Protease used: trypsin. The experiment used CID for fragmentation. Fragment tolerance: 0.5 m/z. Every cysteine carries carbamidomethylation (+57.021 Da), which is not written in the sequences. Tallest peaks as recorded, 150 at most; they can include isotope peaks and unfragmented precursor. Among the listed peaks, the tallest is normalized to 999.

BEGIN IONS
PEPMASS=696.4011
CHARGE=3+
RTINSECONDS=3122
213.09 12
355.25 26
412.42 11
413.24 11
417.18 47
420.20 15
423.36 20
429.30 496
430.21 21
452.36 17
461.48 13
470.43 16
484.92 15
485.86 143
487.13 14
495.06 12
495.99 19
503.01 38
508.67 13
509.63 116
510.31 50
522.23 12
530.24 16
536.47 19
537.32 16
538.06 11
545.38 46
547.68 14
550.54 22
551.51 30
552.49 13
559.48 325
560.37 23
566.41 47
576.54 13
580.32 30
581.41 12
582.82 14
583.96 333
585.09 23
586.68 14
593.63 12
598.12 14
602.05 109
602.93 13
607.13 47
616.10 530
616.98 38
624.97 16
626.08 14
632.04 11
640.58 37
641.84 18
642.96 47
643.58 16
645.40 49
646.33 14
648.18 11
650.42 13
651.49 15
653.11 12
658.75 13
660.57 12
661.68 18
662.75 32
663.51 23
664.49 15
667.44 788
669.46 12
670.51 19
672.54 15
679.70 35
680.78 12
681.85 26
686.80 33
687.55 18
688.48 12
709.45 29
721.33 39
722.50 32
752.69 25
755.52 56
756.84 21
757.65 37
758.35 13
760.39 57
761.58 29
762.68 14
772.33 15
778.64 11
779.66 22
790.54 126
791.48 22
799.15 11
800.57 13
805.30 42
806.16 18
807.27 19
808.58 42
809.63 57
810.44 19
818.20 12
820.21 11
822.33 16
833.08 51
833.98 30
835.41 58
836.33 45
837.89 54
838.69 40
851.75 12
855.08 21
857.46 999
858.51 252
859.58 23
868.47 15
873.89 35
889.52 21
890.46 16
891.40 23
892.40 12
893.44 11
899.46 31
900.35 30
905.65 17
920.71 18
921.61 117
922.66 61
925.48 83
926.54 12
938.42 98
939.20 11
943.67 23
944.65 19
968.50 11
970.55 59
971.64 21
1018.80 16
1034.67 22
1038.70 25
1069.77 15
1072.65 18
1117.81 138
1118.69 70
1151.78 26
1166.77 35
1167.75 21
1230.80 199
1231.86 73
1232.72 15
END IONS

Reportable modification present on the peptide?
No.

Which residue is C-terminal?
Arginine, symbol R.

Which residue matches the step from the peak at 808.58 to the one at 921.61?
With a residue mass of 113.08, leucine or isoleucine (L/I) matches the gap of 113.03.

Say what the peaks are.
417.18 is y3 | 429.30 is y7^2 | 485.86 is y8^2 | 509.63 is b10^2 | 559.48 is b11^2 | 583.96 is y10^2 | 616.10 is b12^2 | 640.58 is y11^2 | 645.40 is y5 | 646.33 is y5+i | 667.44 is a7 | 760.39 is y6 | 761.58 is y6+i | 779.66 is b15^2 | 790.54 is b8-H2O | 808.58 is b8 | 809.63 is y14^2 | 857.46 is y7 | 858.51 is y7+i | 921.61 is b9 | 922.66 is b9+i | 938.42 is y17^2 | 970.55 is y8 | 971.64 is y8+i | 1117.81 is b11 | 1118.69 is b11+i | 1166.77 is y10 | 1167.75 is y10+i | 1230.80 is b12 | 1231.86 is b12+i

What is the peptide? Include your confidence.
LVEAGPKILPVLPDDLIER
Conf.: 0.99

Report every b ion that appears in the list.
b8, b9, b10, b11, b12 and b15.